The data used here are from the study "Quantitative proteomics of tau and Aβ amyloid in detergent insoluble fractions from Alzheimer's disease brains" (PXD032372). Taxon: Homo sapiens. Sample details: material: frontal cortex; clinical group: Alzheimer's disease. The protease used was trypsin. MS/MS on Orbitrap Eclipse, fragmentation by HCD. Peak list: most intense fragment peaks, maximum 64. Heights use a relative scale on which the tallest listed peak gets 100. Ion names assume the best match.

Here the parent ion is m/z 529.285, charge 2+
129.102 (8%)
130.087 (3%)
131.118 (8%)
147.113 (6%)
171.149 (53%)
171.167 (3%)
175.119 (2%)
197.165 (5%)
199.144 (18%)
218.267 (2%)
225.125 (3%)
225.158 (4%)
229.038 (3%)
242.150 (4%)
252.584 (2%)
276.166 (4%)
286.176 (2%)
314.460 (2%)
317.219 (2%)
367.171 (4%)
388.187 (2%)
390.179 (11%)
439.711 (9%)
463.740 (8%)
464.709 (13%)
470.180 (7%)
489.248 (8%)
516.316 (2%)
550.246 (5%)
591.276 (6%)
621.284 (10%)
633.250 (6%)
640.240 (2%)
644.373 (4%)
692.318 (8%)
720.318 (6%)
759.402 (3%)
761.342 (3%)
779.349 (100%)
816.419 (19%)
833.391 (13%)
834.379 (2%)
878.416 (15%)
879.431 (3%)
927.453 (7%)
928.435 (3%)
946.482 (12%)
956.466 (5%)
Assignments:
147.113	y1 +K
317.219	y3 +AV
516.316	y5 +QA
644.373	y7 +GA
759.402	y8 +D
816.419	y9 +G
242.150	b2 +IQ
129.102	y1-H2O
130.087	y1-NH3
927.453	y10-NH3
463.740	y10-H2O++
225.125	b2-NH3
Candidates, best first:
* IQGDGAQAAVK 90%
Modified residues: none
Theoretical neutral mass: 1056.5564 Da
Matched intensity: 16%
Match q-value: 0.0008
Source protein: Calcium/calmodulin-dependent protein kinase type IV (CAMK4, Q16566)
Location: 378-388
Neutral mass: 1056.555 Da
Stretches of unproven order: I1-Q2, G5-A6, Q7-A8, A9-V10